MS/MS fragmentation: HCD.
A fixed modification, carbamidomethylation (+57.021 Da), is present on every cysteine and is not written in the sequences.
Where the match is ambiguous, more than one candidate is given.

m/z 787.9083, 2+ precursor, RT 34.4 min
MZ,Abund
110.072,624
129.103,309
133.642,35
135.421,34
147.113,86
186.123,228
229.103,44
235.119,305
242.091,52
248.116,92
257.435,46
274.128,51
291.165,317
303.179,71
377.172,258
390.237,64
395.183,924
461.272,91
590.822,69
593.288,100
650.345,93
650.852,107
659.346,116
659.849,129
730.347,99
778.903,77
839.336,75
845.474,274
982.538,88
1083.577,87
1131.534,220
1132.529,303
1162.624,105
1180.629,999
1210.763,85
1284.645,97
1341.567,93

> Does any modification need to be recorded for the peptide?
None.

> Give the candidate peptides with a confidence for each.
AWHPTHPSTVAVGSK [0.99]

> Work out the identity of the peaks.
immonium H: 110.072
y1-H2O: 129.103
y1: 147.113
int. HP: 235.119
y3: 291.165
b3-H2O: 377.172
y4: 390.237
b3: 395.183
y5: 461.272
y12²⁺: 590.822
b5: 593.288
y13-H2O²⁺: 650.345
y13-H2O²⁺+i: 650.852
y13²⁺: 659.346
y13²⁺+i: 659.849
b6: 730.347
parent-H2O²⁺: 778.903
y9: 845.474
y10: 982.538
y11: 1083.577
y12-H2O: 1162.624
y12: 1180.629
b12: 1284.645

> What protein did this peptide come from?
DNA damage-binding protein 2 (DDB2, Q92466), residues 118 to 132.

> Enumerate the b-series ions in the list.
b3, b5, b6 and b12.

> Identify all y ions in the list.
y1, y3, y4, y5, y9, y10, y11, y12 and y13.

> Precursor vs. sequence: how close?
With a calculated m/z of 787.9073, the error comes to +1.2 ppm.